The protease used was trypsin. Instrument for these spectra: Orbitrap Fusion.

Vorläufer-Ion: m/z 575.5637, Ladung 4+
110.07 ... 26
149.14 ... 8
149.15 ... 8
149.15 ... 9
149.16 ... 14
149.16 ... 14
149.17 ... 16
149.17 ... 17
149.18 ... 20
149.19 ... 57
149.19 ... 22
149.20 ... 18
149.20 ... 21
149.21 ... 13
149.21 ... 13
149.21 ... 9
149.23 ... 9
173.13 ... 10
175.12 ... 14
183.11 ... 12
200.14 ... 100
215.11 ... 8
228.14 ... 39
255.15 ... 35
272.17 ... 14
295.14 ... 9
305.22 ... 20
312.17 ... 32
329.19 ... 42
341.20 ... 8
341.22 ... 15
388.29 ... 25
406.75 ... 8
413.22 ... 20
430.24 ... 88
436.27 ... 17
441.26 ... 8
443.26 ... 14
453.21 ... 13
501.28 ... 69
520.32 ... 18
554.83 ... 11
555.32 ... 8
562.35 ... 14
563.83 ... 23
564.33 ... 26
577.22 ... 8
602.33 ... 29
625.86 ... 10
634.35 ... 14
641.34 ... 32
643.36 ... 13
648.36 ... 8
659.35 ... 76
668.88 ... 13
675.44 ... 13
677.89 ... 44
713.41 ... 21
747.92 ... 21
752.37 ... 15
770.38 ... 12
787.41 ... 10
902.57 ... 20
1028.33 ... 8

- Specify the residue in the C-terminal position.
  Residue: arginine (R).

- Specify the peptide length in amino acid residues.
  The peptide is 19 residues long.

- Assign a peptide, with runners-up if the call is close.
  NILEK(tmtpro)HSLDASQGTATGPR - very strong, 99%

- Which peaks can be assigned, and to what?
  110.07: immonium H
175.12: y1
200.14: a2
228.14: b2
255.15: y2-NH3
272.17: y2
305.22: whole tag
312.17: y3-NH3
329.19: y3
341.22: b3
413.22: y4-NH3
430.24: y4
453.21: internal HSLD
501.28: y5
520.32: b6^2
554.83: b7-H2O^2
555.32: b7-NH3^2
562.35: internal EK(tmtpro)
563.83: b7^2
602.33: y6
641.34: y7-H2O
659.35: y7
668.88: b9-H2O^2
675.44: internal LEK(tmtpro)
677.89: b9^2
713.41: b10^2
747.92: b11-H2O^2
770.38: y8-NH3
787.41: y8
902.57: b5